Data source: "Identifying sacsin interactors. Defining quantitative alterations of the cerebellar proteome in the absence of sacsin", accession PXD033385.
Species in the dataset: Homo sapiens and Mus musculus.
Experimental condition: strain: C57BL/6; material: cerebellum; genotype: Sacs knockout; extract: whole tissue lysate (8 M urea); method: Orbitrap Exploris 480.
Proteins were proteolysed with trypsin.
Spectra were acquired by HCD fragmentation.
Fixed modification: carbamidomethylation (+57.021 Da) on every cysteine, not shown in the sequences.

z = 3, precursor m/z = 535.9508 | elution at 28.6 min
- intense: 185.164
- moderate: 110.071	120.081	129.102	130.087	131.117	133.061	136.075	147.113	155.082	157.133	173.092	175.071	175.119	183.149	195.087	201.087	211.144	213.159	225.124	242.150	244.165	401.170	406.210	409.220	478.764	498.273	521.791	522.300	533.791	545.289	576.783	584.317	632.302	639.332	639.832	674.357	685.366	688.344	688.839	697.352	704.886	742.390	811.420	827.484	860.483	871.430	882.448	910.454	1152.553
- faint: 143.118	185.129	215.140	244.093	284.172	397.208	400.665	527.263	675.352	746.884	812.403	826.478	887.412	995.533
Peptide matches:
1. LVLQNGAHEVFNHK - 90%
Mods: none; Formula: C72H112N22O20; Calculated mass: 1604.8423 Da; Precursor mass error: -7.3 ppm; Share of listed intensity explained: 34%; Cleavages seen: 7 of 13; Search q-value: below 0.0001; Source protein: Quinone oxidoreductase (Cryz, P47199); Residues: 188-201; Organism: Mus musculus; Precursor neutral mass: 1604.831 Da; Stretches of unproven order: L3-Q4, N5-A7, H8-V10, F11-N12
Explained peaks: 147.113 = y_1 +K, 284.172 = y_2 +H, 545.289 = y_4 +FN, 910.454 = y_7 +HEV, 1152.553 = y_10 +NGA, 576.783 = y_10++, 697.352 = y_12++ +LQ, 746.884 = y_13++ +V, 213.159 = b_2 +LV, 129.102 = y_1-H2O, 130.087 = y_1-NH3, 632.302 = y_11-NH3++, 688.344 = y_12-H2O++, 688.839 = y_12-NH3++, 185.164 = a_2, 110.071 = imm(H), 120.081 = imm(F)